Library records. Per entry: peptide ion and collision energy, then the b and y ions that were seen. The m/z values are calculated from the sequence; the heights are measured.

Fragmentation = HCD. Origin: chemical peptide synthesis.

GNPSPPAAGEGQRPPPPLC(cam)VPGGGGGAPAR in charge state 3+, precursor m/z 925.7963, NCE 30
-----
172.072/9.1 "b2"
175.119/4.4 "y1"
269.124/11.1 "b3"
343.209/1.9 "y3"
356.156/11.8 "b4"
398.707/18.0 "y10^2"
448.241/1.7 "y11^2"
453.209/2.9 "b5"
585.310/1.2 "y7"
621.299/1.6 "b7"
642.332/2.5 "y8"
681.851/2.6 "y15^2"
692.336/3.2 "b8"
699.353/5.2 "y9"
707.347/2.0 "b15^2"
730.377/1.9 "y16^2"
755.873/2.3 "b16^2"
778.904/8.8 "y17^2"
796.406/45.4 "y10"
856.954/3.9 "y18^2"
895.474/3.7 "y11"
949.494/11.2 "y20^2"
1014.016/4.7 "y21^2"
1042.526/24.2 "y22^2"
1055.505/4.2 "y12"
1078.045/11.8 "y23^2"
1096.039/3.5 "b23^2"
1113.563/8.9 "y24^2"
1162.090/45.2 "y25^2"
1210.616/100.0 "y26^2"
1254.132/13.7 "y27^2"
1265.642/3.0 "y14"
1302.659/7.2 "y28^2"
1362.695/2.8 "y15"
1556.800/5.2 "y17"
-----

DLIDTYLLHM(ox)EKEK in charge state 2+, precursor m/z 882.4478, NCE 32
-----
147.113/11.7 "y1"
229.118/100.0 "b2"
276.155/16.4 "y2"
342.202/23.3 "b3"
404.250/11.6 "y3"
457.229/14.3 "b4"
522.281/2.5 "y8^2"
533.293/12.5 "y4"
558.277/17.1 "b5"
603.813/2.8 "y9^2"
654.337/20.7 "y10^2"
680.328/27.2 "y5"
711.850/18.6 "y11^2"
721.340/19.8 "b6"
768.392/23.7 "y12^2"
809.395/6.4 "b13^2"
817.387/52.3 "y6"
824.934/3.2 "y13^2"
834.424/18.2 "b7"
930.471/36.1 "y7"
1043.555/31.7 "y8"
1084.567/8.1 "b9"
1206.619/18.6 "y9"
1231.603/2.4 "b10"
1307.666/13.3 "y10"
1422.693/24.7 "y11"
-----

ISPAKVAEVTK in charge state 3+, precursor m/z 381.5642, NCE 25
-----
147.113/6.0 "y1"
201.123/22.9 "b2"
248.160/7.1 "y2"
249.158/0.6 "b5^2"
334.211/0.9 "b7^2"
347.229/4.0 "y3"
387.740/6.6 "y7^2"
398.732/0.9 "b8^2"
423.258/8.7 "y8^2"
471.785/100.0 "y9^2"
476.271/2.8 "y4"
515.301/52.4 "y10^2"
547.309/11.3 "y5"
646.377/16.9 "y6"
667.414/0.3 "b7"
774.472/14.8 "y7"
796.456/1.7 "b8"
845.509/10.9 "y8"
-----

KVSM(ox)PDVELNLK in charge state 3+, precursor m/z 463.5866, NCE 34
-----
147.113/36.8 "y1"
228.171/13.0 "b2"
231.623/10.1 "b4^2"
244.166/2.9 "y4^2"
260.197/38.2 "y2"
315.203/32.4 "b3"
337.663/5.1 "b6^2"
358.221/3.2 "y6^2"
374.240/45.0 "y3"
462.238/100.0 "b4"
464.261/12.2 "y8^2"
487.324/81.0 "y4"
616.366/97.9 "y5"
674.318/62.7 "b6"
715.435/74.0 "y6"
773.386/7.6 "b7"
830.462/25.6 "y7"
902.429/2.5 "b8"
927.515/14.6 "y8"
-----

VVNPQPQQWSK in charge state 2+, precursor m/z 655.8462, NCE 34
-----
147.113/3.2 "y1"
199.144/26.8 "b2"
234.145/6.2 "y2"
313.187/11.1 "b3"
387.201/2.9 "y6^2"
410.240/0.7 "b4"
420.224/7.1 "y3"
451.230/2.4 "y7^2"
499.756/12.1 "y8^2"
538.298/0.7 "b5"
548.283/9.6 "y4"
556.778/2.3 "y9^2"
676.341/3.3 "y5"
773.394/100.0 "y6"
901.453/2.6 "y7"
998.505/39.1 "y8"
1112.548/10.7 "y9"
1211.617/0.6 "y10"
-----

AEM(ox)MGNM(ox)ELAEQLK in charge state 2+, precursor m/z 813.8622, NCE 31
-----
147.113/33.3 "y1"
201.087/48.7 "b2"
260.197/43.0 "y2"
348.122/100.0 "b3"
388.255/28.7 "y3"
479.163/5.1 "b4"
489.252/4.5 "y8^2"
517.298/51.7 "y4"
536.184/5.3 "b5"
588.335/94.1 "y5"
640.305/10.8 "y11^2"
650.227/4.4 "b6"
701.419/50.5 "y6"
713.822/16.3 "y12^2"
797.263/4.2 "b7"
830.462/45.4 "y7"
977.497/27.7 "y8"
1091.540/34.1 "y9"
1148.562/98.9 "y10"
1279.602/48.4 "y11"
1426.637/7.6 "y12"
-----

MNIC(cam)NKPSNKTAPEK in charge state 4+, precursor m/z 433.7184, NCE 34
-----
147.113/100.0 "y1"
246.091/26.0 "b2"
276.155/19.6 "y2"
337.198/7.0 "y6^2"
373.208/91.9 "y3"
394.219/5.8 "y7^2"
437.735/7.0 "y8^2"
444.245/47.8 "y4"
486.261/29.3 "y9^2"
496.261/13.0 "y13^3"
545.293/36.1 "y5"
550.309/10.7 "y10^2"
594.287/14.7 "b10^2"
607.330/12.4 "y11^2"
687.346/46.2 "y12^2"
874.463/8.9 "y8"
971.516/50.0 "y9"
-----

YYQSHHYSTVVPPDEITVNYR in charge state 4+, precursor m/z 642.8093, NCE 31
-----
175.119/10.2 "y1"
326.674/2.6 "y5^2"
338.182/6.6 "y2"
383.216/1.6 "y6^2"
452.225/28.5 "y3"
490.206/2.7 "b7^2"
533.722/2.9 "b8^2"
551.294/33.8 "y4"
553.777/2.8 "y9^2"
584.246/19.4 "b9^2"
602.304/18.4 "y10^2"
633.781/32.9 "b10^2"
652.341/100.0 "y5"
679.283/1.5 "b5"
683.315/26.3 "b11^2"
731.841/3.1 "b12^2"
765.425/17.5 "y6"
816.342/5.0 "b6"
837.881/2.2 "b14^2"
894.468/7.6 "y7"
902.402/5.9 "b15^2"
979.406/4.4 "b7"
1009.495/7.4 "y8"
1066.438/2.8 "b8"
1106.548/7.6 "y9"
1167.485/2.2 "b9"
1266.554/8.9 "b10"
1365.622/39.9 "b11"
-----